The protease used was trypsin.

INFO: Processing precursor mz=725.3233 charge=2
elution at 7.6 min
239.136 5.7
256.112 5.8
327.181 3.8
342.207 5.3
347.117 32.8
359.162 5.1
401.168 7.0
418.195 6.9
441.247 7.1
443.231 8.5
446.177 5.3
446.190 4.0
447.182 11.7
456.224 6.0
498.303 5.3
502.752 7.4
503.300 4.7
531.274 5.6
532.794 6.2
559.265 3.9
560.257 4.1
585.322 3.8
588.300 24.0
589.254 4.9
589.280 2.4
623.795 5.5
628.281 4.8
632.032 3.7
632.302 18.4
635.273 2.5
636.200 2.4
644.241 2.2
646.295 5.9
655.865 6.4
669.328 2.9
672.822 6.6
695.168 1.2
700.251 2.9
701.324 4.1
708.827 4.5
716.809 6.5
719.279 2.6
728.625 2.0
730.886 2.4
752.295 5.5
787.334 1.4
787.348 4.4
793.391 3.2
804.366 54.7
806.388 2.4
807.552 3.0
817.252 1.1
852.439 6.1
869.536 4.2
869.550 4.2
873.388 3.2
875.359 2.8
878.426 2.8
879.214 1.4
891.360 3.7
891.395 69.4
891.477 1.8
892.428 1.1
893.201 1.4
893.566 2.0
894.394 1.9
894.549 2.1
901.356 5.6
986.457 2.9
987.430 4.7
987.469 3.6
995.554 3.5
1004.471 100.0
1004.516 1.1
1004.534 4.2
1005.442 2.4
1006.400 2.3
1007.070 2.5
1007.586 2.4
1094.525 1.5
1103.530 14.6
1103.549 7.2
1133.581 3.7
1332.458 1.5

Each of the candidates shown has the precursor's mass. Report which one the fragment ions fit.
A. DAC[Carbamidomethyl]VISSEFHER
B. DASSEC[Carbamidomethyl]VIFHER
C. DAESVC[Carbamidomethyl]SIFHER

Option A: DAC[Carbamidomethyl]VISSEFHER.

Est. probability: 99%
Annotation: 446.18 = b4, 502.75 = y8^2+, 559.27 = b5, 588.30 = y4, 623.80 = y10-NH3^2+, 628.28 = b6-H2O, 632.30 = y10^2+, 646.30 = b6, 716.81 = p-NH3^2+, 787.33 = y6-NH3, 804.37 = y6, 873.39 = y7-H2O, 891.40 = y7, 986.46 = y8-H2O, 987.47 = y8-NH3, 1004.47 = y8, 1103.55 = y9